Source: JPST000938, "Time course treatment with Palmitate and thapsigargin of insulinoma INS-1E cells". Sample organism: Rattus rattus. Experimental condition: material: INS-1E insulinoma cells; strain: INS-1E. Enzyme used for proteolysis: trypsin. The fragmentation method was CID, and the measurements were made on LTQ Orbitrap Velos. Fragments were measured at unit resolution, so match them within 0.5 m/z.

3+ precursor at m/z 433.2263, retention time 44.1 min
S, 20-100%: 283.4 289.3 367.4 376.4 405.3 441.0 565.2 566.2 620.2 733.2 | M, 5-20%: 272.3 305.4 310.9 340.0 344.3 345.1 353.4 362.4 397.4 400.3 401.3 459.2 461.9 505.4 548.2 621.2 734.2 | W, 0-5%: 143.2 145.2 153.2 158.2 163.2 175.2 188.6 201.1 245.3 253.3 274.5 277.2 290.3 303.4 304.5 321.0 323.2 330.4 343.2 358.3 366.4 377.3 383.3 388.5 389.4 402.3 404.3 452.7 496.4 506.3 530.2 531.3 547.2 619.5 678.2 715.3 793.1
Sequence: [iTRAQ8plex]-AEDLFENR
Confidence: 99%
Close rivals: none found
Mods: an iTRAQ 8-plex tag on the N-terminus
Error: -3.5 ppm
Bond coverage: 7 of 7
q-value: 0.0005
Protein: La ribonucleoprotein 4B (Larp4b, A0A8I6AUI4)
Location: 1520-1527
Precursor neutral mass: 1296.657 Da
Residues whose order the peaks leave open: none
Matched peaks:
mz,ion
565.2,y4
620.2,b3
367.4,b4²⁺
733.2,b4
283.4,y4²⁺
289.3,y2
441.0,b5²⁺
566.2,y4+i
376.4,b1
340.0,y5²⁺
505.4,b2 or b6²⁺
397.4,y6²⁺
401.3,y3-NH3
400.3,y3-H2O
310.9,b3²⁺
621.2,b3+i
734.2,b4+i
461.9,y7²⁺
175.2,y1
402.3,y3-NH3+i
377.3,b1+i